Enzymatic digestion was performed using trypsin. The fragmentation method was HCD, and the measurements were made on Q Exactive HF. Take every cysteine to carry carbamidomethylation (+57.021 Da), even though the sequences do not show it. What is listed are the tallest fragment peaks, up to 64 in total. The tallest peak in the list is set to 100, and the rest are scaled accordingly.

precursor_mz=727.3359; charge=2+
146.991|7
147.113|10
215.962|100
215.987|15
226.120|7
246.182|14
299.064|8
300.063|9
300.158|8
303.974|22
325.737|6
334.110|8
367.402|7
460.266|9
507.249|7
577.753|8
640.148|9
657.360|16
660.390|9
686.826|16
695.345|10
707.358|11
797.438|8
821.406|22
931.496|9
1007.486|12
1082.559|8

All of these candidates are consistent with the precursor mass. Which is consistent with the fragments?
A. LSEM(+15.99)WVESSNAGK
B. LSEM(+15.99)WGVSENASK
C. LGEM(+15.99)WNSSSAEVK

Final answer: C, LGEM(+15.99)WNSSSAEVK. For the b and y ions, the match counts are 1 for A, 1 for B and 7 for C.

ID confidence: almost certain
Annotation: y(1) (147.113), y(2) (246.182), y(7) (707.358), y(8) (821.406), y(9) (1007.486), y(10)++ (577.753), b(3) (300.158), int(GEM(+15.99)) (334.110)